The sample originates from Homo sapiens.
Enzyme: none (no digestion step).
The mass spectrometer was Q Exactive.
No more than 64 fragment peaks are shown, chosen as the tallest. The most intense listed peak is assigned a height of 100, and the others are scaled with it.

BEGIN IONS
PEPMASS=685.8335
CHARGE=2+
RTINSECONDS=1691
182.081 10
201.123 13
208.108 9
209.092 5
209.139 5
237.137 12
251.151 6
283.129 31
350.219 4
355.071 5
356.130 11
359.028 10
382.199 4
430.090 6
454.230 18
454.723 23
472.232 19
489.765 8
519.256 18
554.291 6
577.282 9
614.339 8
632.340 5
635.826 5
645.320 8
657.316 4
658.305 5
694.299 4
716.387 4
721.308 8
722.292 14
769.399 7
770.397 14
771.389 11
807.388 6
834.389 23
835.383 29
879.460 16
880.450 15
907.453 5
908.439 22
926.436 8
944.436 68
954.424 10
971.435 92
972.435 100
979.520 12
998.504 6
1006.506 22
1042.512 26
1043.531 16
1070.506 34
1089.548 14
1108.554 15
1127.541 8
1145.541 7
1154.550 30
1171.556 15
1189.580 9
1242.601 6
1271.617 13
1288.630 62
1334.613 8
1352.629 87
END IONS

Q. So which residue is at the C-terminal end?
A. The residue is tyrosine (Y).

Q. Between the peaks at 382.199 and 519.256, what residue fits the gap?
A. Between the peaks lies a gap of 137.057, matching histidine (H), for which the residue mass is 137.059.

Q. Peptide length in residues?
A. Residue count: 11.

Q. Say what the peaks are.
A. 182.081 is y1 +Y, 283.129 is y2 +T, 382.199 is y3 +V, 519.256 is y4 +H, 632.340 is y5 +L, 769.399 is y6 +H, 998.504 is y8 +TQ, 1145.541 is y9 +M[Oxidation], 1242.601 is y10 +P, 1189.580 is b10, 1127.541 is y9-H2O, 208.108 is b2-H2O, 209.092 is b2-NH3, 356.130 is b3-NH3, 721.308 is b6-H2O, 722.292 is b6-NH3, 834.389 is b7-H2O, 835.383 is b7-NH3, 972.435 is b8-NH3, 201.123 is int VT, 209.139 is int HV-CO, 237.137 is int HV, 251.151 is int HL, 350.219 is int LHV

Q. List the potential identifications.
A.
1) QPM[Oxidation]TQHLHVTY - near certain, 99%

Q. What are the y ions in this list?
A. y1, y2, y3, y4, y5, y6, y8, y9 and y10.

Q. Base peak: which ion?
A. Peak m/z 972.435 -> b8-NH3: the first 8 residues (QPMTQHLH), charge 1+ after loss of ammonia.

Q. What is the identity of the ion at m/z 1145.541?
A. m/z 1145.541, ion y9, the last 9 residues (MTQHLHVTY), charge 1+.